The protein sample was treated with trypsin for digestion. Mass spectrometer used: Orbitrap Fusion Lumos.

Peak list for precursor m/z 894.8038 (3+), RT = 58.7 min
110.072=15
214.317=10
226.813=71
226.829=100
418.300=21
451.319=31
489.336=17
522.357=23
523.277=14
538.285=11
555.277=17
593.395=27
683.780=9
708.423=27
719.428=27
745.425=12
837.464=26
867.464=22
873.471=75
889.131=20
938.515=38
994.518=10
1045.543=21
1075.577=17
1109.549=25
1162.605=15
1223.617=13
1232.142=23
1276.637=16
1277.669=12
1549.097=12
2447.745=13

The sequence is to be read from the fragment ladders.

The neutral mass calculated from the precursor m/z 894.8038 and charge 3+ is 2681.390 Da.

y ladder, read from the C-terminal end, beginning with water plus a proton (19.018):
y1 451.319: +432.301 = K(+304.21)
y2 522.357: +71.038 = A
y3 593.395: +71.038 = A
y4 708.423: +115.028 = D
y5 837.464: +129.041 = E
y6 938.515: +101.051 = T
y7 1075.577: +137.062 = H
y8 1162.605: +87.028 = S
y9 1276.637: +114.032 = N
From: last y ion; to: whole peptide (MH+); difference: 1405.76 = an unread stretch

Reading from the N-terminal end, the b series starts at a proton (1.007):
b1 418.300: +417.293 = L/I with the terminal +304.21
b2 489.336: +71.036 = A
b4 719.428: +230.092 = perhaps E + T, or M + V (order unknown)
b? 994.518: +275.090 = perhaps M(+15.99) + Q (order unknown)
b? 1109.549: +115.031 = D

Between the cleavages of b 1109.549 and y 1276.637, by the precursor mass: 297.22 = an unread stretch

What the steps support is [TMTpro]-LA<230.092><275.090>D<297.22>NSHTEDAAK[TMTpro]; they leave the rest open. Mass does not tell L from I, so L stands for either.

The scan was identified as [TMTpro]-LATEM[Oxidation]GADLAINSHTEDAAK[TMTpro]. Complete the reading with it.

Gap 230.092 -> TE (230.090)
Gap 275.090 -> M[Oxidation]GA (275.094)
Gap 297.22 -> LAI (297.205)
Total: 2681.383 Da calculated, 2681.390 Da from the precursor.

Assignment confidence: firm, 99%
Peak assignments: immonium H at 110.072; b(1) at 418.300; y(1) at 451.319; b(2) at 489.336; y(2) at 522.357; y(7)(2+) at 538.285; y(3) at 593.395; y(4) at 708.423; b(4) at 719.428; y(5) at 837.464; precursor-64(3+) at 873.471; precursor-17(3+) at 889.131; y(6) at 938.515; b(7) at 994.518; y(7) at 1075.577; b(8) at 1109.549; y(8) at 1162.605; y(9) at 1276.637